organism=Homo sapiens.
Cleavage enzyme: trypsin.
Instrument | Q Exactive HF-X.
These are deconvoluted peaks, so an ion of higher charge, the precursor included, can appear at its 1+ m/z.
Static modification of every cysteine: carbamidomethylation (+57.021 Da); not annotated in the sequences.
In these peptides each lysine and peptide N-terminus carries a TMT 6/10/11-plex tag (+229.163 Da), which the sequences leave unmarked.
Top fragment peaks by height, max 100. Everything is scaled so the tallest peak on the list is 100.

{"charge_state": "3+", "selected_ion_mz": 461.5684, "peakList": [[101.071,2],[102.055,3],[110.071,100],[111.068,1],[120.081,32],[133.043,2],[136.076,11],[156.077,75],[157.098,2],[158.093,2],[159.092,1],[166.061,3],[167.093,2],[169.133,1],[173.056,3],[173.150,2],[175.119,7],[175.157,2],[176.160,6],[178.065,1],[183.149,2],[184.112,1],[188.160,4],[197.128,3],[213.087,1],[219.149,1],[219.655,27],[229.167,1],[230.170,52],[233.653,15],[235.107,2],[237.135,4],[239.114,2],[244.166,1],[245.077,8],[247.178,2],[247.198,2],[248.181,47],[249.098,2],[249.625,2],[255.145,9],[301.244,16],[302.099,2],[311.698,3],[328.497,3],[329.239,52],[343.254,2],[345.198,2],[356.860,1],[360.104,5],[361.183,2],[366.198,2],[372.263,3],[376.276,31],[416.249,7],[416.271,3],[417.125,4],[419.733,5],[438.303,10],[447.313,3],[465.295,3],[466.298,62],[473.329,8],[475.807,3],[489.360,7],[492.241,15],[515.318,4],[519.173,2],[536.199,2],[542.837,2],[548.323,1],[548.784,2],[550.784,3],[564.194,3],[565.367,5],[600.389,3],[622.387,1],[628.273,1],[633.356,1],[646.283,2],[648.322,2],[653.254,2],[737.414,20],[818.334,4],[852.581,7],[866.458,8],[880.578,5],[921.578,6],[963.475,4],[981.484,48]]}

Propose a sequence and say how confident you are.
VHVGDEDFVH
Confidence: 0.99

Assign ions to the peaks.
110.071 (immonium H), 156.077 (y1), 466.298 (b2), 230.170 (intact tag), 329.239 (b1), 981.484 (b7), 120.081 (immonium F), 737.414 (b5), 301.244 (a1), 233.653 (b2^2), 438.303 (a2), 255.145 (y2), 245.077 (int(DE)), 866.458 (b6), 360.104 (int(DED)), 565.367 (b3), 417.125 (int(GDED)), 963.475 (b7-H2O), 237.135 (y2-H2O), 818.334 (y7), 173.056 (int(GD)), 102.055 (immonium E), 311.698 (b4^2), 157.098 (int(VG)), 302.099 (int(GDE)), 646.283 (y5), 622.387 (b4), 628.273 (y5-H2O)

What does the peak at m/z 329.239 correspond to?
For m/z 329.239, the assignment is b1: the first residue (V), charge 1+.

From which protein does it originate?
Cystatin-B (CSTB, P04080), residues 57 to 66.

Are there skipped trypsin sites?
Missed sites: 0.